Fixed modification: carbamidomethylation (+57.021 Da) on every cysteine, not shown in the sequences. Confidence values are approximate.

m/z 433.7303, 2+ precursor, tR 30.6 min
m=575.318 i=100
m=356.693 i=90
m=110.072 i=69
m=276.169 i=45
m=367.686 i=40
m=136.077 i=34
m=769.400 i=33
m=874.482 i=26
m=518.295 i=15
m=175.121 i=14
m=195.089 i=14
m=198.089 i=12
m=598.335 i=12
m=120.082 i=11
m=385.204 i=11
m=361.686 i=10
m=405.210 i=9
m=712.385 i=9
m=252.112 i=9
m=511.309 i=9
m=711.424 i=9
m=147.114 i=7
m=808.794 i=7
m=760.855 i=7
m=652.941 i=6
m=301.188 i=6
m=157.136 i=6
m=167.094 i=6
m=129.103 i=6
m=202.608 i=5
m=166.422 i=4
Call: PGHGLETR
Match probability: 99%
Competing matches: -
Modified residues: none; Formula: C36H59N13O12; Precursor mass error: +6.3 ppm; Bonds covered: 7 of 7; Protein match: Kallistatin (SERPINA4, P29622); Position in protein: 131-138; Taxon: Homo sapiens; Observed mass: 865.446 Da
Identified fragments:
- 110.072: immonium H
- 167.094: GH-CO internal
- 175.121: y1
- 195.089: GH internal
- 252.112: GHG internal
- 276.169: y2
- 356.693: y6++
- 385.204: y7++
- 405.210: y3
- 518.295: y4
- 575.318: y5
- 712.385: y6
- 769.400: y7

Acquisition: Source species: Homo sapiens. MS2 fragmentation method: HCD.